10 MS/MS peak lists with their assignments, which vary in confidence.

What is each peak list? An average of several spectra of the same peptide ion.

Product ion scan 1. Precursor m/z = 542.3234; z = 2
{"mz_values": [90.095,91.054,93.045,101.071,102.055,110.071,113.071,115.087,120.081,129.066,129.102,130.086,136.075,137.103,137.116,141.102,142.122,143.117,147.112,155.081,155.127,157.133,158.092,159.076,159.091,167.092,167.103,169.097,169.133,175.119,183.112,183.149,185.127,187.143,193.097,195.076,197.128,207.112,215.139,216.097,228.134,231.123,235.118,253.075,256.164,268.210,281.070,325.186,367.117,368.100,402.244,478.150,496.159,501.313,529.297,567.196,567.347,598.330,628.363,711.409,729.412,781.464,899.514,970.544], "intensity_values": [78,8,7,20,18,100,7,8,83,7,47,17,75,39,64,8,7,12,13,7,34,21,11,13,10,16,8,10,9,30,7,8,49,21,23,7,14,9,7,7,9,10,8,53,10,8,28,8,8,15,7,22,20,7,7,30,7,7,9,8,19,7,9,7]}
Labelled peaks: {"157.13": "a2", "185.13": "b2", "256.16": "b3", "529.30": "y5", "628.36": "y6", "711.41": "y7-H2O", "729.41": "y7", "899.51": "b10", "970.54": "y10"}
Candidate: IAAVTVTGSVR(+10) - high, 90%
Modified residues: a heavy SILAC label on R11 | Backbone bonds with an ion: 7 of 10 | Protein match: Succinate semialdehyde dehydrogenase [NAD(P)+] Sad (sad, P76149) | Location: 205-215 | Residues the ladder does not order: T7-V10

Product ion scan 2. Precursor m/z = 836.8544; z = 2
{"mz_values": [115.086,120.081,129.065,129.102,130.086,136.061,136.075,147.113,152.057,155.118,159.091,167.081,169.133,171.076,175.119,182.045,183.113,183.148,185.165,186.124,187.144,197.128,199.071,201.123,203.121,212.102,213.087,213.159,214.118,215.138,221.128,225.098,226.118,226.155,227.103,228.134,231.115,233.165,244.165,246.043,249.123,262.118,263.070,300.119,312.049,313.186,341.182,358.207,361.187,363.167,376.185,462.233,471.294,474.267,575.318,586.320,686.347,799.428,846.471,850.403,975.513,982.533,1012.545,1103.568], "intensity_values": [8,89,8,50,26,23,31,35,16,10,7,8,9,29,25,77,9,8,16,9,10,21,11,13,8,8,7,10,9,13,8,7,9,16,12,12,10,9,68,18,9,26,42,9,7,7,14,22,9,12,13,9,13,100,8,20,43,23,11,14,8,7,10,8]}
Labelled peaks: {"120.08": "immonium F", "129.10": "y1-H2O", "130.09": "y1-NH3", "147.11": "y1", "226.16": "y2-H2O", "244.17": "y2", "341.18": "y3-NH3", "358.21": "y3", "376.19": "internal-FID", "471.29": "y4", "586.32": "y5", "846.47": "y7", "975.51": "y8", "1103.57": "y9"}
Candidate: DMTC(cys)QEFIDLNPK - very high, 99%
Modified residues: cysteinylation on C4 | Backbone bonds with an ion: 8 of 12 | Protein match: Acid stress chaperone HdeB (hdeB, P0AET2) | Location: 36-48 | Residues the ladder does not order: D1-C4, F7-I8

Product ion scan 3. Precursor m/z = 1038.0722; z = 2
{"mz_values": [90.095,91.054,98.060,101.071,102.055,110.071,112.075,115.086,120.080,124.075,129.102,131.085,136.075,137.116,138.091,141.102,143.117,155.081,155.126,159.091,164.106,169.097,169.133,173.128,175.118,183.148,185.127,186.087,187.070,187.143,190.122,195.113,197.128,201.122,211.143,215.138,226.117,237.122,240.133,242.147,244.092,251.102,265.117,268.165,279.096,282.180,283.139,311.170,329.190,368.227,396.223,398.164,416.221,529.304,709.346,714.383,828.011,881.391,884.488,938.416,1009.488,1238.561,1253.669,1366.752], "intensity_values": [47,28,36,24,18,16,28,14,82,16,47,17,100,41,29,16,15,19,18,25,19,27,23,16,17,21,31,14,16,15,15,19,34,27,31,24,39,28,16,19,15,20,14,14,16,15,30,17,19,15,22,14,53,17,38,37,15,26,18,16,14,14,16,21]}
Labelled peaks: {"101.07": "immonium Q", "102.06": "immonium E", "185.13": "y1", "242.15": "y2", "1253.67": "y12", "1366.75": "y13"}
Candidate: VVDPQGIIQAIEVTAEGIGR(+10) - low, 60%

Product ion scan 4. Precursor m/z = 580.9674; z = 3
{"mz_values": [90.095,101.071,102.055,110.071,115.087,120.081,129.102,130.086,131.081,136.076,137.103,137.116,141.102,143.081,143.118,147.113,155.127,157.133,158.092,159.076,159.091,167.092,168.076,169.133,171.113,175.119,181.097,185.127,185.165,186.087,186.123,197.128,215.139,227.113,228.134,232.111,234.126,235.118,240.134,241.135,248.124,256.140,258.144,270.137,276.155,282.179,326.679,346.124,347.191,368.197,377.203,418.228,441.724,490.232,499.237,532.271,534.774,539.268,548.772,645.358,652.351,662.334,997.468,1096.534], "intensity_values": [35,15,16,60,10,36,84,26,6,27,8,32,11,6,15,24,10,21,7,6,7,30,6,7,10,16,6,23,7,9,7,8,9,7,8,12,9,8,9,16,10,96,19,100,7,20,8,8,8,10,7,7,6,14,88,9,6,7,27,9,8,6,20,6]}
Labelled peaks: {"102.06": "immonium E", "110.07": "immonium H", "115.09": "internal-AA-CO", "129.10": "y1-H2O", "130.09": "y1-NH3", "143.08": "internal-AA", "147.11": "y1", "158.09": "internal-NA-CO", "186.09": "internal-NA", "197.13": "internal-LT-H2O", "215.14": "internal-LT", "227.11": "b2-NH3", "228.13": "internal-IN", "258.14": "y2-H2O", "270.14": "b4 2+", "276.16": "y2", "326.68": "b5 2+", "346.12": "internal-TED", "347.19": "y3", "368.20": "b6-H2O 2+", "377.20": "b6 2+", "418.23": "y4", "441.72": "b7 2+", "490.23": "b8-H2O 2+", "499.24": "b8 2+", "532.27": "y5", "539.27": "b4", "548.77": "b9 2+", "645.36": "y6", "652.35": "b5", "662.33": "b11 2+", "997.47": "b8", "1096.53": "b9"}
Candidate: SRTH(cam)LTEDVINAAEK - very high, 98%
Modified residues: carbamidomethylation on H4 | Backbone bonds with an ion: 11 of 14 | Protein match: D-3-phosphoglycerate dehydrogenase (serA, P0A9T0) | Location: 61-75 | Residues the ladder does not order: S1-H4

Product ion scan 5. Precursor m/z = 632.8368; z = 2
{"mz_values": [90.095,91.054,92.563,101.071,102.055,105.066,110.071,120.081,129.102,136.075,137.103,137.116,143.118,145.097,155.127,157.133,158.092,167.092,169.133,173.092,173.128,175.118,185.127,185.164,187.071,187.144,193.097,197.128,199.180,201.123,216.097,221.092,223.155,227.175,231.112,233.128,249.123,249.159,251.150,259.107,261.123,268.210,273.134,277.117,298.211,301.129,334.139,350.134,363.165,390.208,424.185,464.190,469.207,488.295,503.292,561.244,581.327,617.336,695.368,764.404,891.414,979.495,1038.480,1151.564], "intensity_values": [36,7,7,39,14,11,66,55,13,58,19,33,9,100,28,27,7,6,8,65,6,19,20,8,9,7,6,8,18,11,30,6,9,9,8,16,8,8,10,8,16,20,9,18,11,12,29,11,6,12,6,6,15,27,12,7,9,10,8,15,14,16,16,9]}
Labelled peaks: {"101.07": "immonium Q", "102.06": "immonium E", "120.08": "immonium F", "136.08": "immonium Y", "137.12": "y1-H2O", "145.10": "a2", "155.13": "y1", "173.09": "b2", "268.21": "y2", "334.14": "internal-FEG", "350.13": "internal-EGY", "363.17": "internal-SQF", "488.30": "y4", "617.34": "y5", "764.40": "y6", "979.50": "y8"}
Candidate: TAISQFEGYIK(+8) - very high, 99%
Modified residues: a heavy SILAC label on K11 | Backbone bonds with an ion: 7 of 10 | Protein match: Lon protease (lon, P0A9M0) | Location: 133-143 | Residues the ladder does not order: T1-A2, S4-Q5, G8-Y9

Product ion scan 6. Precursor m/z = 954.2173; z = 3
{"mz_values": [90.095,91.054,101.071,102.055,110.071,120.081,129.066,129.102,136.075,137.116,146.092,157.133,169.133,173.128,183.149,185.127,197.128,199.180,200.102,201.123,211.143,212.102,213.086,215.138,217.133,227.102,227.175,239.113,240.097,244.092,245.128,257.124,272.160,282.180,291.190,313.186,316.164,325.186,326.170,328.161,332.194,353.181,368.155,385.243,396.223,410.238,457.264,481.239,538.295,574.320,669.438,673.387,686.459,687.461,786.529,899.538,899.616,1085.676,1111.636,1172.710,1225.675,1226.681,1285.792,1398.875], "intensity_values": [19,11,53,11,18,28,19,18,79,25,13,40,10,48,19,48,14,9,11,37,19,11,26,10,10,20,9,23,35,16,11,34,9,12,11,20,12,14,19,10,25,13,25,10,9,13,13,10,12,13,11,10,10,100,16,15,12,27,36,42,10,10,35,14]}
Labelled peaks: {"101.07": "immonium Q", "102.06": "immonium E", "157.13": "a2", "185.13": "b2", "282.18": "internal-PLA", "291.19": "internal-PGK(+8)", "313.19": "b3", "325.19": "internal-NPL", "328.16": "internal-AQQ", "396.22": "internal-NPLA", "410.24": "internal-PLAQ", "538.30": "internal-PLAQQ", "687.46": "y6", "786.53": "y7", "899.62": "y8", "1085.68": "y10", "1172.71": "y11", "1285.79": "y12", "1398.88": "y13"}
Candidate: AIQQQIENPLAQQILSGELVPGK(+8)VIR(+10) - high, 90%
Modified residues: a heavy SILAC label on K23 and a heavy SILAC label on R26 | Backbone bonds with an ion: 9 of 25 | Protein match: Chaperone protein ClpB (clpB, P63284) | Location: 820-845 | Residues the ladder does not order: A1-I2, Q4-Q13, G17-E18, P21-R26

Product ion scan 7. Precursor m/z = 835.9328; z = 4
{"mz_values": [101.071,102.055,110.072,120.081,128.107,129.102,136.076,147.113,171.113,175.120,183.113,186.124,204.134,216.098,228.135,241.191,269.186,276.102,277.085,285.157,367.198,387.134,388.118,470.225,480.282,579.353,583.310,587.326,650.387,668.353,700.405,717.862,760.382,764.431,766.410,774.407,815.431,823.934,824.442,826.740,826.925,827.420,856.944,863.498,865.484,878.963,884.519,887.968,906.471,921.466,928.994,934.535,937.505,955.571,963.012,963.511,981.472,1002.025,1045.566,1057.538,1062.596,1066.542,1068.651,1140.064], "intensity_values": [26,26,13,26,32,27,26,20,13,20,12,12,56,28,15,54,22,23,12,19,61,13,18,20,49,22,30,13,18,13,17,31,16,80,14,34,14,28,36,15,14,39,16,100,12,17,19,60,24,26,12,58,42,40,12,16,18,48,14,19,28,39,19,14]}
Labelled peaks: {"101.07": "immonium Q", "102.06": "immonium E", "110.07": "immonium H", "128.11": "a1", "129.10": "y1-H2O", "136.08": "immonium Y", "147.11": "y1", "171.11": "internal-AV", "186.12": "y2-H2O", "204.13": "y2", "228.14": "internal-NL", "241.19": "a2", "269.19": "b2", "276.10": "internal-M(ox)Q", "277.09": "internal-EM(ox)", "285.16": "internal-AVN", "367.20": "y3", "480.28": "y4", "579.35": "y5", "650.39": "y6", "668.35": "b17 3+", "717.86": "b12 2+", "760.38": "b19 3+", "764.43": "y7", "774.41": "b13 2+", "815.43": "b14-NH3 2+", "823.93": "b14 2+", "824.44": "b14 2+ isotope", "826.74": "b21 3+", "863.50": "y8", "878.96": "b15-H2O 2+", "887.97": "b15 2+", "921.47": "b24 3+", "928.99": "b16-NH3 2+", "934.54": "y9", "937.51": "b16 2+", "1002.03": "b17 2+", "1045.57": "y10-NH3", "1057.54": "b18-H2O 2+", "1062.60": "y10", "1066.54": "b18 2+", "1140.06": "b19 2+"}
Candidate: (ac)-IITDNLKQEEHAIVQVEEM(ox)QAVNAVLYGK - very high, 99%
Modified residues: acetylation on the N-terminus and oxidation on M19 | Backbone bonds with an ion: 18 of 28 | Residues the ladder does not order: I1-I2, T3-A12

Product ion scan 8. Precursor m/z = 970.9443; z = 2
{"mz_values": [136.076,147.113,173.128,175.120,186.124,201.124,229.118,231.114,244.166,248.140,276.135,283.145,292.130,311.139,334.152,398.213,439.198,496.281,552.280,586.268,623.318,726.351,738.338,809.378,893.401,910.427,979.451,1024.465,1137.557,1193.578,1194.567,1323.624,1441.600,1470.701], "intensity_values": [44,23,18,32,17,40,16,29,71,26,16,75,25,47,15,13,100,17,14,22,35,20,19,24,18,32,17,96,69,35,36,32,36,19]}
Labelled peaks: {"136.08": "immonium Y", "175.12": "y1", "248.14": "internal-QF-CO", "276.14": "internal-QF", "283.15": "a2", "292.13": "internal-YQ", "311.14": "b2", "439.20": "b3", "552.28": "y4", "586.27": "b4", "623.32": "y5", "738.34": "y6", "809.38": "y7", "893.40": "y8-NH3", "910.43": "y8", "1024.47": "y9", "1137.56": "y10"}
Candidate: FYQFW(diox)INTADADVYR - very high, 99%
Modified residues: dioxidation on W5 | Backbone bonds with an ion: 11 of 14 | Protein match: Tyrosine--tRNA ligase (tyrS, P0AGJ9) | Location: 256-270 | Residues the ladder does not order: F1-Y2, D12-Y14

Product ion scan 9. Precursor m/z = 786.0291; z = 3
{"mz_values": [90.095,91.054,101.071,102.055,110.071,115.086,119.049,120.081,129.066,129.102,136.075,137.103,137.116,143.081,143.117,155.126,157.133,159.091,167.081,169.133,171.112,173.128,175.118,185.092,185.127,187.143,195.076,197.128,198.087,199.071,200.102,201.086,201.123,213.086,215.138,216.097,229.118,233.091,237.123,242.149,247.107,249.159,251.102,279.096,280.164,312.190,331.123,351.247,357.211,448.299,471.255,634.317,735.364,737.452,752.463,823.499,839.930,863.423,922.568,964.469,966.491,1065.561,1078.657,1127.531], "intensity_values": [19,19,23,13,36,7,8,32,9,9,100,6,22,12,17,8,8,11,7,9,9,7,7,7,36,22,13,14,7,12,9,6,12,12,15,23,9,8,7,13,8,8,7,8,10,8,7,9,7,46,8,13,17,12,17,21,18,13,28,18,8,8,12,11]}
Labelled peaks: {"101.07": "immonium Q", "136.08": "immonium Y", "175.12": "y1", "251.10": "a2", "279.10": "b2"}
Candidate: YDANN(deam)IYLAAQ(deam)YTQTYNATR - very low, 5%; YDAN(deam)NIYLAAQ(deam)YTQTYNATR - very low, 5%; YDAN(deam)N(deam)IYLAAQYTQTYNATR - very low, 5%; YDANN(deam)IYLAAQYTQ(deam)TYNATR - very low, 5%
The site of the modification is ambiguous.

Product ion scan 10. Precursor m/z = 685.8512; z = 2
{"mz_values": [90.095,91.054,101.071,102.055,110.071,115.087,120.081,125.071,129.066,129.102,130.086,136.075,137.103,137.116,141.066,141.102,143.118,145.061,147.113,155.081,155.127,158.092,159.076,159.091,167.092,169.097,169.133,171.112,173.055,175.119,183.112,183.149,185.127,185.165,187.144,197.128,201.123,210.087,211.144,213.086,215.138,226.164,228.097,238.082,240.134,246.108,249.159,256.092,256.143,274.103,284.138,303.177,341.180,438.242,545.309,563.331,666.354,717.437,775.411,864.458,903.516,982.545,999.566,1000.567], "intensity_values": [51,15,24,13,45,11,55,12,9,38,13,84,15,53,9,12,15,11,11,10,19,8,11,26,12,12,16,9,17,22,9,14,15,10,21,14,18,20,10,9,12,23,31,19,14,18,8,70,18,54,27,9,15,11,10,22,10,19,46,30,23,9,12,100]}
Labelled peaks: {"130.09": "y1-H2O", "145.06": "a2", "159.09": "immonium W", "173.06": "b2", "201.12": "y2-H2O", "246.11": "a3", "256.09": "b3-H2O", "274.10": "b3"}
Candidate: N(deam)GTLPWLR(cit)PDAK(deam) - low, 60%

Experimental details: Derived from Escherichia coli. Fragmentation | HCD.